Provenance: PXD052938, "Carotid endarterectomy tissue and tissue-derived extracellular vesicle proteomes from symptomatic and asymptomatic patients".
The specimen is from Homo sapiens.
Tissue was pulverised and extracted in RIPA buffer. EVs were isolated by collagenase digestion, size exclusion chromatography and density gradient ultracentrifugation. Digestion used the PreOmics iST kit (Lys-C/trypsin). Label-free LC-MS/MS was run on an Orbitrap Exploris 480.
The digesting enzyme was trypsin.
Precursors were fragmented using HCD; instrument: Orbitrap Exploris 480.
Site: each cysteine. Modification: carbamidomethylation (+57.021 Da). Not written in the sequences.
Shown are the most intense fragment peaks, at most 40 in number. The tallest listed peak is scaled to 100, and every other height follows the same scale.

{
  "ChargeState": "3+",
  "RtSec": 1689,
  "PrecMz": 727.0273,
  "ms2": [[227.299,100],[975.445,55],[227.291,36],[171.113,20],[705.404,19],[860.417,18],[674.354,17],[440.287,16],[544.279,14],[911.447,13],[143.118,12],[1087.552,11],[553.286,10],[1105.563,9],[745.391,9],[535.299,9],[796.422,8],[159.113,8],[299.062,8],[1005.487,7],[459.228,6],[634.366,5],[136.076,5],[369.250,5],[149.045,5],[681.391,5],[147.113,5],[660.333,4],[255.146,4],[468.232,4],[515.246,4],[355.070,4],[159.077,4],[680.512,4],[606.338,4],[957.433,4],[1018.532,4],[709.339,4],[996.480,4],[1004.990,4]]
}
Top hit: VAVVQHAPSESVDN(+0.98)ASM(+15.99)PPVK (confidence 99%)
PTMs: deamidation on N14 and oxidation on M17 | Theoretical neutral mass: 2178.0627 Da | Precursor error: -1.2 ppm | Matched intensity: 58% | From protein: Collagen alpha-3(VI) chain (COL6A3, P12111) | Position in protein: 2664-2684 | Protein's organism: Homo sapiens
Peaks accounted for:
143.118: a2
147.113: y1
159.077: int AS
171.113: b2
369.250: b4
440.287: y4
544.279: b11-H2O++
553.286: b11++
634.366: b6
660.333: b13++
674.354: y6
681.391: y7-CH4SO
705.404: b7
709.339: b14-NH3++
745.391: y7
796.422: y8-CH4SO
860.417: y8
911.447: y9-CH4SO
957.433: y9-H2O
975.445: y9
996.480: y19-NH3++
1004.990: y19++
1005.487: y19++ M+1
1018.532: b10
1087.552: b11-H2O
1105.563: b11